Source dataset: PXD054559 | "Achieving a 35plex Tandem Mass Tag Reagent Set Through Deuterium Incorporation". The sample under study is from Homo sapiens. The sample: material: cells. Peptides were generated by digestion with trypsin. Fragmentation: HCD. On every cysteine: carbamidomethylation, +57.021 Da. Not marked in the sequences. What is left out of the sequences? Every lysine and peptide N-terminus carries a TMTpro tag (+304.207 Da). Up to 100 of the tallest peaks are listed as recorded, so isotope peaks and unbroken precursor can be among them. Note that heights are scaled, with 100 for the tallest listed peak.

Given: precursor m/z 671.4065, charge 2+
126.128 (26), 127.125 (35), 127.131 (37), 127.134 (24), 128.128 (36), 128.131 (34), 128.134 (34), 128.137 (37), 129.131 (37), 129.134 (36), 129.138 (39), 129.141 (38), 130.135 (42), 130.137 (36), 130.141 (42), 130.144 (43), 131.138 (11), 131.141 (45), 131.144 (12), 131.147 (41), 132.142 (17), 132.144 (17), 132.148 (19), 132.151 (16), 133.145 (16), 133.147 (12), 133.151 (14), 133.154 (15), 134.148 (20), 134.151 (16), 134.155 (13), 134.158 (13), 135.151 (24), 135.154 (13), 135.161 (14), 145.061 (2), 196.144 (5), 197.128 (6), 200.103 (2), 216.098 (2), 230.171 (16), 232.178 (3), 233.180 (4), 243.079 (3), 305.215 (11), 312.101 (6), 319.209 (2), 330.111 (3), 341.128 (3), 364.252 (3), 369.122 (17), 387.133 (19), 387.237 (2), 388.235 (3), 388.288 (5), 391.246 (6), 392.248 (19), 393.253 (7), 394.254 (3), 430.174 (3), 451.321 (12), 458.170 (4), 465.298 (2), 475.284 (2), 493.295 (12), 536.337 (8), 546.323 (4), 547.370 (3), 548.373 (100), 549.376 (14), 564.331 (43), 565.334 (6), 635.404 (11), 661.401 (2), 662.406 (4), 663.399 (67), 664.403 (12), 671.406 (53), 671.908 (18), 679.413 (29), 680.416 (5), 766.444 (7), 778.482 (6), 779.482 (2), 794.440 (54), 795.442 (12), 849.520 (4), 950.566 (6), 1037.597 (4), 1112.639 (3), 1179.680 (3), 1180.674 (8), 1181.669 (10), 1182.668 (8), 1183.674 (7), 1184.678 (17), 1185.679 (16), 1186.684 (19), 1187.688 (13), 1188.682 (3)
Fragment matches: y1 +K 451.321, y2 +P 548.373, y3 +M 679.413, y4 +V 778.482, y5 +A 849.520, y6 +T 950.566, b1 +S 392.248, b2 +T 493.295, b3 +A 564.331, b4 +V 663.399, b5 +M 794.440, y3-H2O 661.401, b2-H2O 475.284, b3-H2O 546.323, a1 364.252, a2 465.298, a3 536.337, a4 635.404, a5 766.444, prec-H2O++ 662.406, prec++ 671.406, whole tag 305.215, reporter ion 126.128, reporter ion 127.125, reporter ion 127.131, reporter ion 127.134, reporter ion 128.128, reporter ion 128.131, reporter ion 128.134, reporter ion 128.137, reporter ion 129.131, reporter ion 129.134, reporter ion 129.138, reporter ion 129.141, reporter ion 130.135, reporter ion 130.137, reporter ion 130.141, reporter ion 130.144, reporter ion 131.138, reporter ion 131.141, reporter ion 131.144, reporter ion 131.147, reporter ion 132.142, reporter ion 132.144, reporter ion 132.148, reporter ion 132.151, reporter ion 133.145, reporter ion 133.147, reporter ion 133.151, reporter ion 133.154, reporter ion 134.148, reporter ion 134.151, reporter ion 134.155, reporter ion 134.158, reporter ion 135.151, reporter ion 135.154, reporter ion 135.161, b1 isotope 393.253, b1 2nd isotope 394.254, y2 isotope 549.376, b3 isotope 565.334, b4 isotope 664.403, prec++ isotope 671.908, y3 isotope 680.416, y4 isotope 779.482, b5 isotope 795.442
Best match: STAVMPK, probability 99%
Theoretical neutral mass: 1340.7983 Da
Backbone bonds with an ion: 6 of 6
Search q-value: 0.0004
From protein: S phase cyclin A-associated protein in the endoplasmic reticulum (SCAPER, Q9BY12)
Protein positions: 278-284
Species: Homo sapiens
Residues whose order the peaks leave open: none